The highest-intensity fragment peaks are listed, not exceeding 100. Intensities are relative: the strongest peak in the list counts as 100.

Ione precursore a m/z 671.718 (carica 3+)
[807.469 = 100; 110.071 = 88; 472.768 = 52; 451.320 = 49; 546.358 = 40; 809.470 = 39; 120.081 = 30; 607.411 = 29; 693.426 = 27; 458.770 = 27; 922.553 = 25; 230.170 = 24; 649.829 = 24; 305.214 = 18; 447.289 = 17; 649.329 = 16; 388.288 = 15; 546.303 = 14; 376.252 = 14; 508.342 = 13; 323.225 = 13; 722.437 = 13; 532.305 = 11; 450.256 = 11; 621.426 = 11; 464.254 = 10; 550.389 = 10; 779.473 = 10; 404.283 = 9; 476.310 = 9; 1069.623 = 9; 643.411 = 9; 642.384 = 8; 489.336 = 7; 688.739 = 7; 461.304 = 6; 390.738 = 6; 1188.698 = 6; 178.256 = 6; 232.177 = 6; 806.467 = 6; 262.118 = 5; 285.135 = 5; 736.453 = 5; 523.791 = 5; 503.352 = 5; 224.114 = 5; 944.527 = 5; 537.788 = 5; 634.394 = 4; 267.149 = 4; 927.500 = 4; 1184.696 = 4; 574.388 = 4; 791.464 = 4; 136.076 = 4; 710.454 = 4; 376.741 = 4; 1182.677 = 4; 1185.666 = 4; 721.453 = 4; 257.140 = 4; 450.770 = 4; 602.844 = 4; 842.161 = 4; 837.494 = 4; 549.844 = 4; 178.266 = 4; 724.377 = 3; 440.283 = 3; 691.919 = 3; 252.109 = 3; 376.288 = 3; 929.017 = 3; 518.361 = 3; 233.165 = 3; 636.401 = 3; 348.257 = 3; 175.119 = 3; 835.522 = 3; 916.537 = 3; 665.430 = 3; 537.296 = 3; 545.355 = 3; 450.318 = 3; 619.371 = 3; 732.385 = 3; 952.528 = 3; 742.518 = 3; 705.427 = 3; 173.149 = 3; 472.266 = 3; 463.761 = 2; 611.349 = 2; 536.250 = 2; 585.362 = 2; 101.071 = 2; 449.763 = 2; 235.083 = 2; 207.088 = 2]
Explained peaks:
m/z 807.469: b5
m/z 110.071: immonium H
m/z 472.768: b6^2
m/z 451.320: y1
m/z 546.358: b3
m/z 809.470: y5
m/z 120.081: immonium F
m/z 607.411: y3
m/z 693.426: b4
m/z 922.553: y6
m/z 305.214: tag ion
m/z 447.289: b2
m/z 546.303: b7^2
m/z 376.252: b1
m/z 722.437: y4
m/z 464.254: b6-NH3^2
m/z 550.389: y2
m/z 779.473: a5
m/z 1069.623: y7
m/z 262.118: int(FN)
m/z 285.135: int(HF)
m/z 224.114: int(NH-CO)
m/z 944.527: b6
m/z 537.788: b7-NH3^2
m/z 927.500: b6-NH3
m/z 791.464: y5-H2O
m/z 257.140: int(HF-CO)
m/z 602.844: b8^2
m/z 252.109: int(NH)
m/z 518.361: a3
m/z 348.257: a1
m/z 916.537: a6
m/z 665.430: a4
m/z 537.296: b7-H2O^2
m/z 732.385: b11^2
m/z 463.761: b6-H2O^2
Match: (+304.21)-AAVFNHFISDGVK(+304.21)
Reliability: 99%
Calculated monoisotopic mass: 2012.1340 Da | Bonds covered: 12 of 12 | Protein: Complement C3 (C3, P01027) | Protein positions: 914-926 | Protein's organism: Mus musculus | Residues whose order the peaks leave open: none

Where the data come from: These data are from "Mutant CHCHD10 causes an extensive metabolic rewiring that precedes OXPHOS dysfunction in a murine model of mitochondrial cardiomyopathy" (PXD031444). Organism(s): Mus musculus. Experimental condition: material: heart. Digestion was done with trypsin. Data were collected with HCD fragmentation on Orbitrap Fusion Lumos.